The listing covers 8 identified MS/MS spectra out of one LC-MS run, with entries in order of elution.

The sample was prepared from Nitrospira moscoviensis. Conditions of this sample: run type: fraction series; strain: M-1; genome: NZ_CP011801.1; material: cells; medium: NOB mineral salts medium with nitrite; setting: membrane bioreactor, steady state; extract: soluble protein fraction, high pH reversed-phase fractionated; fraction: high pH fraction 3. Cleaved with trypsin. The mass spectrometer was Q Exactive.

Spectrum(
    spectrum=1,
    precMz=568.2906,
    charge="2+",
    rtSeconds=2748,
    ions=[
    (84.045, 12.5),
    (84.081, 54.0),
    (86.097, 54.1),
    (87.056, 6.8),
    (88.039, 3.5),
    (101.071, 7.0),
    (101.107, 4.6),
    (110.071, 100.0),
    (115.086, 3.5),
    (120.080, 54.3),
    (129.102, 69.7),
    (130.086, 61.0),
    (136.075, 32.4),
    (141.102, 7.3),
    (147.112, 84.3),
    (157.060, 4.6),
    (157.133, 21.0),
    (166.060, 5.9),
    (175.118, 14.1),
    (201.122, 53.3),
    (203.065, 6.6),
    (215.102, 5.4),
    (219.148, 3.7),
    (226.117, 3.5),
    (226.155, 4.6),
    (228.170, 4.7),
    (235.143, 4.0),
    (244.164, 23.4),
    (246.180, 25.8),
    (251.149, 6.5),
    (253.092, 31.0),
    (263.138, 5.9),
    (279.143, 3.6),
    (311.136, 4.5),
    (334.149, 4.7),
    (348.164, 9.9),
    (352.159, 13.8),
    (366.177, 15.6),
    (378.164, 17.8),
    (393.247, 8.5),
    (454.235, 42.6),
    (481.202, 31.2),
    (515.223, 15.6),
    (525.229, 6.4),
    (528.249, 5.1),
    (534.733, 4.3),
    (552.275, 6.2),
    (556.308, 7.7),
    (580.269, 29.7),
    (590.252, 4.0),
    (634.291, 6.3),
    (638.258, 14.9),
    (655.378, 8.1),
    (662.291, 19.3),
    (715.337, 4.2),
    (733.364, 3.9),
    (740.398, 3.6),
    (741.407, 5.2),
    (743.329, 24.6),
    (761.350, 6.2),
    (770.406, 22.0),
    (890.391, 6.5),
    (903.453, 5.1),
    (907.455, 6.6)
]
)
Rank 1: DIHDVYFVK [firm]
Order not fixed by the main ion series: D1-I2
Identified fragments: 84.081 -> immonium K-NH3, 86.097 -> immonium L/I, 88.039 -> a1, 101.107 -> immonium K, 110.071 -> immonium H, 120.080 -> immonium F, 129.102 -> y1-H2O, 130.086 -> y1-NH3, 136.075 -> immonium Y, 147.112 -> y1, 201.122 -> a2, 215.102 -> internal DV, 228.170 -> y2-H2O, 235.143 -> internal VY-CO, 246.180 -> y2, 251.149 -> internal IH, 253.092 -> internal HD, 263.138 -> internal VY, 311.136 -> internal YF, 348.164 -> b3-H2O, 352.159 -> internal HDV, 366.177 -> b3, 378.164 -> internal DVY, 393.247 -> y3, 454.235 -> y7^2, 481.202 -> b4, 515.223 -> internal HDVY, 525.229 -> internal DVYF, 552.275 -> a5, 556.308 -> y4, 580.269 -> b5, 655.378 -> y5, 715.337 -> a6, 743.329 -> b6, 770.406 -> y6, 890.391 -> b7, 907.455 -> y7

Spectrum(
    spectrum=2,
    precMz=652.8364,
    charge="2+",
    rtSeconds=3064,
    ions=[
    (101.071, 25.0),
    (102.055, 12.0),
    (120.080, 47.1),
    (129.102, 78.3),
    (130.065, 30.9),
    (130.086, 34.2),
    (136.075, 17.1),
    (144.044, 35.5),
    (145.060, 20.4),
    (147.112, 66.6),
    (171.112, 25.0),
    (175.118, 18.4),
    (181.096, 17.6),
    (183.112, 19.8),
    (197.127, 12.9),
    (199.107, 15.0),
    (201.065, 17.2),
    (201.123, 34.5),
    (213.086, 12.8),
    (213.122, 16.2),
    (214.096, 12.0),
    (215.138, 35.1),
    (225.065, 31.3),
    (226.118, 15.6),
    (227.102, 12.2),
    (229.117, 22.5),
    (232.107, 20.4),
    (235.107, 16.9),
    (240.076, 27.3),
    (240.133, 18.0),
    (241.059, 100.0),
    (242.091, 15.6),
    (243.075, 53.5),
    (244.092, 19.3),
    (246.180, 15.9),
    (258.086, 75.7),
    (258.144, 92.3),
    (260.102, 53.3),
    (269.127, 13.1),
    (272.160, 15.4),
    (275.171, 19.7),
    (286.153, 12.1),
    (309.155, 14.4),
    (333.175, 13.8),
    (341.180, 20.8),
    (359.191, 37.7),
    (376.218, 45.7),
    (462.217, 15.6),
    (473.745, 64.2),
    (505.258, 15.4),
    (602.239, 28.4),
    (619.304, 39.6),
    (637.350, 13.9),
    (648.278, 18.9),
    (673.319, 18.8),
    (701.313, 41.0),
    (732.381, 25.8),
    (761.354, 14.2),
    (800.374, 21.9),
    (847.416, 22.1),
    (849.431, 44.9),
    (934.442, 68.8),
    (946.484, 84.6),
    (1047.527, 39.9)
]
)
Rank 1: SGLTPPDYEVVK [firm]
Order not fixed by the main ion series: S1-G2, P6-D7, Y8-V10
Identified fragments: 102.055 -> immonium E, 129.102 -> y1-H2O, 130.086 -> y1-NH3, 136.075 -> immonium Y, 145.060 -> b2, 147.112 -> y1, 240.133 -> b3-H2O, 246.180 -> y2, 258.144 -> b3, 272.160 -> internal GLT, 341.180 -> b4-H2O, 359.191 -> b4, 473.745 -> y8^2, 602.239 -> internal PPDYE, 637.350 -> y5, 701.313 -> internal PPDYEV, 849.431 -> y7, 946.484 -> y8, 1047.527 -> y9

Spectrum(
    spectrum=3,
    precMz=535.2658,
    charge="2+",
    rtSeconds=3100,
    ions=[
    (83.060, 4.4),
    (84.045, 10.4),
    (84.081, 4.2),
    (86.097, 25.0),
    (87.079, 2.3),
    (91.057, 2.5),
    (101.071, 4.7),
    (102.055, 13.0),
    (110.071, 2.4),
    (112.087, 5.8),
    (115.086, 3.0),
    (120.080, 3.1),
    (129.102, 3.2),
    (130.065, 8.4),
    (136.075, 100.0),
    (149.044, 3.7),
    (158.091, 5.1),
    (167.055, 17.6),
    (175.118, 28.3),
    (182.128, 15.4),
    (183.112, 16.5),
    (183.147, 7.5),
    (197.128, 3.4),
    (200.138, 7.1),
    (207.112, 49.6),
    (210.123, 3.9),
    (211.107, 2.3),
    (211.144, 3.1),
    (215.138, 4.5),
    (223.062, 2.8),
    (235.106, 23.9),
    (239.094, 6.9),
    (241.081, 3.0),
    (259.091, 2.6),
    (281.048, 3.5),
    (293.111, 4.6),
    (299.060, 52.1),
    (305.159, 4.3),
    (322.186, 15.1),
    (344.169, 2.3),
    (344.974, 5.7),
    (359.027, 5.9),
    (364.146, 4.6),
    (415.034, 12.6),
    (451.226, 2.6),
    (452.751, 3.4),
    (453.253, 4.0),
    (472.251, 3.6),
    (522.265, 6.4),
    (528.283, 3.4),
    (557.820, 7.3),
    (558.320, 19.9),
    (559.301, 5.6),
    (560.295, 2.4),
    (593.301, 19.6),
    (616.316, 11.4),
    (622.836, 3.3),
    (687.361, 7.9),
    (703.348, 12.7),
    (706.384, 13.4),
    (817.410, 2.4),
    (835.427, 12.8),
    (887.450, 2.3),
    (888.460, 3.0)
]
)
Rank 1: AYEIAAEFR [firm]
Order not fixed by the main ion series: A1-Y2
Identified fragments: 84.045 -> immonium E-H2O, 86.097 -> immonium L/I, 102.055 -> immonium E, 112.087 -> immonium R-NH3, 120.080 -> immonium F, 136.075 -> immonium Y, 158.091 -> y1-NH3, 175.118 -> y1, 207.112 -> a2, 235.106 -> b2, 293.111 -> internal YE, 305.159 -> y2-NH3, 322.186 -> y2, 364.146 -> b3, 451.226 -> y3, 522.265 -> y4, 593.301 -> y5, 706.384 -> y6, 817.410 -> y7-H2O, 835.427 -> y7

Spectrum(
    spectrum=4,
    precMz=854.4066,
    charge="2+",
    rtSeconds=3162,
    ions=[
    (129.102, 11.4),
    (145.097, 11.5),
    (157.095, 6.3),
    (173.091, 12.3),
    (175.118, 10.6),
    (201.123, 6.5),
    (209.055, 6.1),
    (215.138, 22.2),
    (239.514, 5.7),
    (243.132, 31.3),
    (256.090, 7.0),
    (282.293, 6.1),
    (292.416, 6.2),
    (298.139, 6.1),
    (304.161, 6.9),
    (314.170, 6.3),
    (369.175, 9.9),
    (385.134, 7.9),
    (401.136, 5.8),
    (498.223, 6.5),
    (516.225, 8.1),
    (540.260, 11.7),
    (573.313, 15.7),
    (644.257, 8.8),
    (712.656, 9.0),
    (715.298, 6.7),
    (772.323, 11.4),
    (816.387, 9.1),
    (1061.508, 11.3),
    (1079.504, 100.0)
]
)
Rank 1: IEADSLPPIGAHAGDSSA [good]
Order not fixed by the main ion series: I1-E2, D4-S5, P7-I9, H12-A18
Identified fragments: 201.123 -> internal SL, 215.138 -> a2, 243.132 -> b2, 314.170 -> b3, 498.223 -> b5-H2O, 516.225 -> b5, 540.260 -> y12^2, 573.313 -> internal PPIGAH, 644.257 -> y7, 715.298 -> y8, 772.323 -> y9, 1061.508 -> y12-H2O, 1079.504 -> y12

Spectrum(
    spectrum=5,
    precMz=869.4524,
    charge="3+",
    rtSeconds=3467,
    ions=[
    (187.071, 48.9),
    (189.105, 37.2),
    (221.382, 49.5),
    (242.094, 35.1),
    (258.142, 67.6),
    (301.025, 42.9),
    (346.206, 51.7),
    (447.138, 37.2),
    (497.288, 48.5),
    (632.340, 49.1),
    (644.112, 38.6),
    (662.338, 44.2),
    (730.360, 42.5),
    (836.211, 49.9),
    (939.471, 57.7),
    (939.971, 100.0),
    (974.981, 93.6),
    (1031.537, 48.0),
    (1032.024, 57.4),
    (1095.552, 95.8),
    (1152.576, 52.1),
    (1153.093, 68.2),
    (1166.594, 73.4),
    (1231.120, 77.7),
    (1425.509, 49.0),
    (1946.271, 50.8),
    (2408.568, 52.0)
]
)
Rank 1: RGLPVTPGSPGEVRSEEEALQAAQK [good]
Order not fixed by the main ion series: R1-E18, Q24-K25
Identified fragments: 258.142 -> y2-NH3, 346.206 -> y3, 939.471 -> b18^2, 939.971 -> b18^2 iso1, 974.981 -> b19^2, 1031.537 -> b20^2, 1095.552 -> b21^2, 1166.594 -> b23^2

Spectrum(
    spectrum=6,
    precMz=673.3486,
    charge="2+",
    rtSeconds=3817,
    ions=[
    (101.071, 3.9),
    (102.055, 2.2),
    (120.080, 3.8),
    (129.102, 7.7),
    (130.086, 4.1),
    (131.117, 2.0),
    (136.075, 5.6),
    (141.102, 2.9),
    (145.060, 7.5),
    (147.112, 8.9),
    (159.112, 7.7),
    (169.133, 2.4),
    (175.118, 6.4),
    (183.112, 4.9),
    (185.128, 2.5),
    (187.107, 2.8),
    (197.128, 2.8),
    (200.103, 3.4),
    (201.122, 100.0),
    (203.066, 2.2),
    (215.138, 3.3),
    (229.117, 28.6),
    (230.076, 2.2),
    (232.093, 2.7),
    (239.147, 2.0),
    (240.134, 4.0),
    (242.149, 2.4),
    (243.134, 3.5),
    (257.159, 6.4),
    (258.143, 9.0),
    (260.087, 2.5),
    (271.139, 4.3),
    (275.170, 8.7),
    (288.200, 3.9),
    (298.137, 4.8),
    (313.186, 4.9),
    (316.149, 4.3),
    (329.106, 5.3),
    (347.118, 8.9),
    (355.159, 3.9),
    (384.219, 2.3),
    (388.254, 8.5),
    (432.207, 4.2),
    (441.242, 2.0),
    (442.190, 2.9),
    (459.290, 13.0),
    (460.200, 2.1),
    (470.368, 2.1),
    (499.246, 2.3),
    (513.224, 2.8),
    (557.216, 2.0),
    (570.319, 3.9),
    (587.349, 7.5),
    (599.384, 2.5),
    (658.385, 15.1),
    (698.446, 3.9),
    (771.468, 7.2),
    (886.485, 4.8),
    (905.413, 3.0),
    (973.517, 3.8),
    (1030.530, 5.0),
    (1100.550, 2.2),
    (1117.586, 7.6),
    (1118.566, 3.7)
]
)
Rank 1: DLSGSDLAQALQK [firm]
Order not fixed by the main ion series: D1-L2
Identified fragments: 101.071 -> immonium Q, 129.102 -> y1-H2O, 130.086 -> y1-NH3, 145.060 -> internal SG, 147.112 -> y1, 185.128 -> internal LA, 200.103 -> internal AQ, 201.122 -> a2, 203.066 -> internal SD, 229.117 -> b2, 232.093 -> internal SGS, 242.149 -> internal LQ, 257.159 -> y2-H2O, 258.143 -> y2-NH3, 260.087 -> internal GSD, 271.139 -> internal AQA, 275.170 -> y2, 298.137 -> b3-H2O, 313.186 -> internal LAQ, 316.149 -> b3, 347.118 -> internal SGSD, 355.159 -> b4-H2O, 384.219 -> internal LAQA, 388.254 -> y3, 432.207 -> a5, 441.242 -> internal QALQ, 442.190 -> b5-H2O, 459.290 -> y4, 460.200 -> b5, 557.216 -> b6-H2O, 570.319 -> y5-NH3, 587.349 -> y5, 658.385 -> y6, 771.468 -> y7, 886.485 -> y8, 973.517 -> y9, 1100.550 -> y11-NH3, 1117.586 -> y11

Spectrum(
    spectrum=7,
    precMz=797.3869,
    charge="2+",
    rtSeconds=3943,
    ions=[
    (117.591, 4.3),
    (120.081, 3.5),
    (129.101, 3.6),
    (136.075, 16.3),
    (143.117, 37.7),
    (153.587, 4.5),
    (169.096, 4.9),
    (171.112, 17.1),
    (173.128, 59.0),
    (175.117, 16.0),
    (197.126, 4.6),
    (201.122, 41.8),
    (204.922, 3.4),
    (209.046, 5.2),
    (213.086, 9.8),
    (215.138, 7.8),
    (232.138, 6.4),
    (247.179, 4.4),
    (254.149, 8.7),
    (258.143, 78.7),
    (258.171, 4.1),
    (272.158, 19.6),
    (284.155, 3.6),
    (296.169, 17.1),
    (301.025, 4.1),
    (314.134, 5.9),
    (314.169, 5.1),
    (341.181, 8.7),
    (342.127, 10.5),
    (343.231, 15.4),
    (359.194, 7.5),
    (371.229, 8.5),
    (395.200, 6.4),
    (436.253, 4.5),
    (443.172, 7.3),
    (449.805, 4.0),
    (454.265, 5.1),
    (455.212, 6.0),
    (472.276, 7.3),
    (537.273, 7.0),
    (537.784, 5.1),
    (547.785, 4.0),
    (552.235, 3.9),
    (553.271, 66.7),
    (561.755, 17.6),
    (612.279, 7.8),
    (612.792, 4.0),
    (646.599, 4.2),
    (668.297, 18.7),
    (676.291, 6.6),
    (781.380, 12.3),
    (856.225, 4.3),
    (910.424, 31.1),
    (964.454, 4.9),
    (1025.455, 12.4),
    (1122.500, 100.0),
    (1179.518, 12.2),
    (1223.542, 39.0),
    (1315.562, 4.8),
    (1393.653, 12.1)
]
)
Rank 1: SLGITPDEIDGTYGR [firm]
Order not fixed by the main ion series: S1-L2, G11-T12
Identified fragments: 136.075 -> immonium Y, 143.117 -> internal LG-CO, 171.112 -> internal LG, 173.128 -> a2, 175.117 -> y1, 197.126 -> internal IT-H2O, 201.122 -> b2, 213.086 -> internal PD, 215.138 -> internal IT, 232.138 -> y2, 254.149 -> internal GIT-H2O, 258.143 -> b3, 272.158 -> internal GIT, 314.134 -> internal TPD, 342.127 -> internal PDE, 343.231 -> a4, 371.229 -> b4, 395.200 -> y3, 443.172 -> internal TPDE, 454.265 -> b5-H2O, 455.212 -> internal PDEI, 472.276 -> b5, 553.271 -> y5, 561.755 -> y10^2, 612.279 -> y11^2, 668.297 -> y6, 781.380 -> y7, 910.424 -> y8, 1025.455 -> y9, 1122.500 -> y10, 1223.542 -> y11, 1393.653 -> y13

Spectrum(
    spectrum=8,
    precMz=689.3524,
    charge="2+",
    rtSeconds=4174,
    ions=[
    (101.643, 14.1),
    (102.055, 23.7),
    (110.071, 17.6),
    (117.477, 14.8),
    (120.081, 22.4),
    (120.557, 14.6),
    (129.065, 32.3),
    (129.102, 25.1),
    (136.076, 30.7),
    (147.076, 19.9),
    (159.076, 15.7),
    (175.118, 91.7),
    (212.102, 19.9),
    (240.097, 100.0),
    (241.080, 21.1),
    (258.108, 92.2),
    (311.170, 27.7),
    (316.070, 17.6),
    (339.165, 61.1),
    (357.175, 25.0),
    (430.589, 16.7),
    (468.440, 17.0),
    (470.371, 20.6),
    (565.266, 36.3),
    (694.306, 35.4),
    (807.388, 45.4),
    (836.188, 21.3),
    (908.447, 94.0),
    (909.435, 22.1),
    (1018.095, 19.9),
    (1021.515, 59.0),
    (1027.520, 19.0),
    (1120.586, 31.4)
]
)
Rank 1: EQVLTLEGFADR [firm]
Order not fixed by the main ion series: E1-Q2, G8-D11
Identified fragments: 102.055 -> a1, 120.081 -> immonium F, 175.118 -> y1, 240.097 -> b2-H2O, 241.080 -> b2-NH3, 258.108 -> b2, 339.165 -> b3-H2O, 357.175 -> b3, 565.266 -> y5, 694.306 -> y6, 807.388 -> y7, 908.447 -> y8, 1021.515 -> y9, 1120.586 -> y10